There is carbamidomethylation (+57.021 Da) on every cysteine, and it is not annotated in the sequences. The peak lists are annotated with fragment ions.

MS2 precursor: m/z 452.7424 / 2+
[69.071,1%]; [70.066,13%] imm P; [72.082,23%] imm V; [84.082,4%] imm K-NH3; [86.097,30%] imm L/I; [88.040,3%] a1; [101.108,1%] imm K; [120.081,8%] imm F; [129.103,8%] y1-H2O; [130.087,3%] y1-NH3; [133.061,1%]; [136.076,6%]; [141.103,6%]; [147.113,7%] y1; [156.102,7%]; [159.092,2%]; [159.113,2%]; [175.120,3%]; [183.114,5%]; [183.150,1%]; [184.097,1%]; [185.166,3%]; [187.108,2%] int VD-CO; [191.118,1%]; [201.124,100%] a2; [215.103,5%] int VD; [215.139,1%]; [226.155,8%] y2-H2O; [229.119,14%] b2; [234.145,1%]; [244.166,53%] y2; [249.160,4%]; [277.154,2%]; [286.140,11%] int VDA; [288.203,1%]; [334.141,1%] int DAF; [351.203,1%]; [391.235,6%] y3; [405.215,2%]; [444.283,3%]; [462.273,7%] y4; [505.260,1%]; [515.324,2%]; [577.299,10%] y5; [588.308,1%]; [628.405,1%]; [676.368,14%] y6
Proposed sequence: DIVDAFPK (99%)
Share of listed intensity explained: 85%
Cleavages seen: 6 of 7
Protein's organism: Gibberella zeae
Residues whose order the peaks leave open: D1-I2

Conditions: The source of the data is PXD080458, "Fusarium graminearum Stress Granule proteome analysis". This one is from Fusarium graminearum. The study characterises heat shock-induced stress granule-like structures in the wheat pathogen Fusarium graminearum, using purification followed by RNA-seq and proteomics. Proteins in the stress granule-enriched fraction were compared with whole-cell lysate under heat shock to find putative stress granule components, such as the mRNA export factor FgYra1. The sample: extract: stress granule-enriched fraction. Protease for the digest: trypsin. Recorded on Q Exactive.